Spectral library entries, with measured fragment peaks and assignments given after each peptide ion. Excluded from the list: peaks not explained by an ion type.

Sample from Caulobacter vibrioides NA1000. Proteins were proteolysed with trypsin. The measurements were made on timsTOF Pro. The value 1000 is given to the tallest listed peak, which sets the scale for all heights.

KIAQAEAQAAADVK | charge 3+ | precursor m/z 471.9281
228.172: 64 <y2-H2O>
246.181: 391 <y2>
271.141: 94 <internal AQA>
313.221: 162 <b3>
357.178: 106 <internal AADV>
361.211: 228 <y3>
400.181: 258 <internal AQAE>
424.255: 346 <b4-NH3>
432.246: 384 <y4>
441.287: 166 <b4>
495.289: 137 <b5-NH3>
503.283: 583 <y5>
512.314: 419 <b5>
574.321: 1000 <y6>
613.369: 172 <a6>
641.359: 405 <b6>
684.401: 84 <a7>
685.348: 361 <y7-NH3>
702.383: 113 <y7>
712.396: 361 <b7>
773.413: 197 <y8>
840.465: 208 <b8>
Match probability: 0.99